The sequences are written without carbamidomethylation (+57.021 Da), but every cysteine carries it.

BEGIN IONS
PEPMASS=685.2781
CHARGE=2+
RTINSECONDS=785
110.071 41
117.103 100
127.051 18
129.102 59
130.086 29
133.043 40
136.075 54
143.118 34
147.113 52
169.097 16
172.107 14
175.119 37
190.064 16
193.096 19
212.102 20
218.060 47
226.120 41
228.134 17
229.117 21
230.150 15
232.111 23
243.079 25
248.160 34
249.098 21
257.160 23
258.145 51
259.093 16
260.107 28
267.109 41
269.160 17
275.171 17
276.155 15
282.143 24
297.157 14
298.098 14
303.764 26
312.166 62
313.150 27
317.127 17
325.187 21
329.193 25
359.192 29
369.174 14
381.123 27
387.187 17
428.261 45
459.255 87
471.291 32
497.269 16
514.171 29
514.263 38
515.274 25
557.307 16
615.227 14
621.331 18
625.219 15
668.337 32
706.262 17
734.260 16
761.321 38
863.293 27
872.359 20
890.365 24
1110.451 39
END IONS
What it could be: {"VCGYESCHETK": "99%"}
Modified residues: only the fixed ones
Elemental formula: C55H84N16O21S2
Calculated mass: 1368.5438 Da
Share of listed intensity explained: 34%
Bonds covered: 7 of 10
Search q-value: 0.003
Source protein: Alpha-mannosidase (LManV, Q9VLI0)
Peptide ends: one end was not made by the enzyme
Order taken from the database: V1-C2, S6-C7, H8-E9
Peak assignments: Imm-H (110.071), y1-H2O (129.102), y1-NH3 (130.086), Imm-C(cam) (133.043), Imm-Y (136.075), y1 (147.113), y2-H2O (230.150), a2 (232.111), y2 (248.160), b2 (260.107), b3 (317.127), y3-H2O (359.192), internal-CGY (381.123), internal-ESCH (514.171), y4 (514.263), y6 (761.321), y7-H2O (872.359), y7 (890.365), y9 (1110.451)

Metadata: Organism: Drosophila melanogaster. The study asks how Drosophila Neuroligin 2 (DNlg2) controls F-actin assembly at the neuromuscular junction. Mass spectrometry was used to find DNlg2-interacting proteins. One experiment used GFP-Trap pull-down of EGFP-tagged DNlg2 against a GFP-only control. The other used GST pull-downs of the extracellular and intracellular DNlg2 fragments incubated with adult fly head lysate. The protein sample was treated with trypsin for digestion. Which instrument and fragmentation? Q Exactive and HCD.